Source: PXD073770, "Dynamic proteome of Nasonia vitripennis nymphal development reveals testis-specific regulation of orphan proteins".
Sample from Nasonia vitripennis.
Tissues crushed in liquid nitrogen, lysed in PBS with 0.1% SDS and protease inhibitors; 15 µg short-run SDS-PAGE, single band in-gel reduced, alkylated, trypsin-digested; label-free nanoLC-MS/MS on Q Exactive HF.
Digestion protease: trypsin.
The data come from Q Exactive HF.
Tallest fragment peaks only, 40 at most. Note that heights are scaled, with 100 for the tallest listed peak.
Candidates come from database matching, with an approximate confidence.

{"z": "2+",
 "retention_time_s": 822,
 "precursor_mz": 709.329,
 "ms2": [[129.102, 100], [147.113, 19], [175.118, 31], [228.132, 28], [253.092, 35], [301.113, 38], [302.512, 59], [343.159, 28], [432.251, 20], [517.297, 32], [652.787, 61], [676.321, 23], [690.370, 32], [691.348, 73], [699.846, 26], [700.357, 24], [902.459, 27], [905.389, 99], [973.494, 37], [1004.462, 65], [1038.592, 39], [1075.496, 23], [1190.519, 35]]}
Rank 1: INDAVNDEDREK (99%)
PTMs: none; Elemental formula: C56H92N18O25; Monoisotopic mass: 1416.6481 Da; Bond coverage: 8 of 11; Neutral mass: 1416.643 Da; Order not shown by the fragments: N6-D7, E8-D9, R10-E11
Peaks accounted for: [(129.10, "y1-H2O"), (147.11, "y1"), (228.13, "b2"), (301.11, "int(NDA)"), (343.16, "b3"), (432.25, "y3"), (652.79, "y11(2+)"), (676.32, "y5"), (905.39, "y7"), (1004.46, "y8"), (1075.50, "y9"), (1190.52, "y10")]